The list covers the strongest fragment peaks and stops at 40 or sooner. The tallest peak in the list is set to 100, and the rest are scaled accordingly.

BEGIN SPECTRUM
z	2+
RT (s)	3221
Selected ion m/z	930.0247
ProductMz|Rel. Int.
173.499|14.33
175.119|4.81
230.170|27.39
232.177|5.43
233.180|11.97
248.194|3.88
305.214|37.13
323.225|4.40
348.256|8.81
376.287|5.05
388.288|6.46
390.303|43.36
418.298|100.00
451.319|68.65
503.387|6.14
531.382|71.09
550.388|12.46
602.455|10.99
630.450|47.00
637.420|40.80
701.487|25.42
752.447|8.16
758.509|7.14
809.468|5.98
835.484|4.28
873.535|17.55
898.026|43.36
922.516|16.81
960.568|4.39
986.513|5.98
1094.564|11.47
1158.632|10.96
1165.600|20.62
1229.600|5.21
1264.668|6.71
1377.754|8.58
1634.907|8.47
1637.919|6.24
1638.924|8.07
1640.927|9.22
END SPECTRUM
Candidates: {"[TMTpro]-ILVAGDSM[Oxidation]DSVK[TMTpro]": 0.99}
Modifications: a TMTpro tag on the N-terminus, oxidation on M8 and a TMTpro tag on K12
Monoisotopic mass: 1858.0367 Da
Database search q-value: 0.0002
Protein's organism: Rattus norvegicus
Observed mass: 1858.035 Da
Residues the ladder does not order: none
Assignments: 305.21 cleaved tag, 390.30 a1, 418.30 b1, 451.32 y1, 503.39 a2, 531.38 b2, 550.39 y2, 602.46 a3, 630.45 b3, 637.42 y3, 701.49 b4, 752.45 y4, 758.51 b5, 835.48 y5-CH4SO, 873.54 b6, 898.03 precursor-CH4SO(2+), 922.52 y6-CH4SO, 960.57 b7, 986.51 y6, 1094.56 y8-CH4SO, 1158.63 b9-CH4SO, 1165.60 y9-CH4SO, 1229.60 y9, 1264.67 y10-CH4SO, 1377.75 y11-CH4SO

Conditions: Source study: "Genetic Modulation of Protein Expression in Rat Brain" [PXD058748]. The sample was obtained from Rattus norvegicus. Experimental condition: material: whole brain. Proteins were proteolysed with trypsin. Spectra from Orbitrap Fusion, fragmentation method HCD.